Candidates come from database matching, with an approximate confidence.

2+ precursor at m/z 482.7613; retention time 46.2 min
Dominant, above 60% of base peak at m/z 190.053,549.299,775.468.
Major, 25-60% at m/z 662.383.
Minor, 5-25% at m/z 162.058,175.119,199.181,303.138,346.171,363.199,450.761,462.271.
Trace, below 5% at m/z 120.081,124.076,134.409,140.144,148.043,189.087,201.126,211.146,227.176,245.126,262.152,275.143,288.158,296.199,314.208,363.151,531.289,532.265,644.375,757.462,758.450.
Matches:
- [Acetyl]-M[Oxidation]LTSVLSR	75%
- something unlisted	25%
Precursor neutral mass: 963.508 Da
Fragment ions: 162.058 is a1, 175.119 is y1, 189.087 is int TS, 190.053 is b1, 245.126 is y2-NH3, 262.152 is y2, 275.143 is a2, 288.158 is int TSV, 303.138 is b2, 450.761 is precursor-CH4SO(2+), 644.375 is y6-H2O, 662.383 is y6, 757.462 is y7-H2O, 775.468 is y7

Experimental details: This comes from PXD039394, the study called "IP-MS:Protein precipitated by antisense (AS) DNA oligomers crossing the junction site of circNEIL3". Origin (species): Homo sapiens. The study seeks proteins that bind the circular RNA circNEIL3 in MDA-MB-231 breast cancer cells. Biotin-labelled antisense DNA probes spanning the circNEIL3 back-splice junction were used for pull-down, and a ~45 kDa gel band enriched by the antisense probe was excised and identified by mass spectrometry. The protease here was trypsin. Instrument used: Q Exactive. Fragmentation used: HCD.